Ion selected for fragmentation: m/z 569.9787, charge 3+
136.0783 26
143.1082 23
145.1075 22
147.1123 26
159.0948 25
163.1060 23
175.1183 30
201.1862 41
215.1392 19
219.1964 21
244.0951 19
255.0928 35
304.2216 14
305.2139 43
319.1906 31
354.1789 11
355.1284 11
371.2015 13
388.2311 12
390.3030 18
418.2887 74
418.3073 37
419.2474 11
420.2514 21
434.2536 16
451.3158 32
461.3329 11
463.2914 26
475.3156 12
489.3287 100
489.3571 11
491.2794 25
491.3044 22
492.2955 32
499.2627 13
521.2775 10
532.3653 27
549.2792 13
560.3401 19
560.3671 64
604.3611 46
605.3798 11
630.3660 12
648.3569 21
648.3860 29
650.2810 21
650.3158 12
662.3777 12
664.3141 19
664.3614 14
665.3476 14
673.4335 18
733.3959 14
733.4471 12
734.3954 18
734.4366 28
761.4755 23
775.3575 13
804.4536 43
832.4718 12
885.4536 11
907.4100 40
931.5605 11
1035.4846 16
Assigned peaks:
mz,ion
175.1183,y1 +R
388.2311,y3 +NV
907.4100,y7
1035.4846,y8 +Q
418.2887,b1 +[iTRAQ8plex]-L
489.3287,b2 +A
560.3671,b3 +A
371.2015,y3-NH3
499.2627,y4-H2O
775.3575,y6-H2O
390.3030,a1
461.3329,a2
532.3653,a3
Top candidate: [iTRAQ8plex]-LAALQNEFENVR
Confidence: 0.98
Could also be: none in contention
Modifications: an iTRAQ 8-plex tag on the N-terminus
Elemental formula: C68[13C]7H122N21[15N]O23
Calculated mass: 1706.9258 Da
Error: -6.8 ppm
Intensity explained: 29%
Bond coverage: 7 of 11
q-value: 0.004
Measured neutral mass: 1706.914 Da
Order taken from the database: N6-E9, N10-V11

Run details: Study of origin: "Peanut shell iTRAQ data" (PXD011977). Species sampled: Arachis hypogaea. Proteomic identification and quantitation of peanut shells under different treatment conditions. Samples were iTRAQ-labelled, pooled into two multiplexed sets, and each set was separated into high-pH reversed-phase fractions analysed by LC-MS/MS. Sample conditions: run type: fraction series; material: shell; extract: high-pH reversed-phase peptide fraction; itraq channels: mixed treatment conditions. Proteolysis was carried out with trypsin. Data were collected on TripleTOF 5600.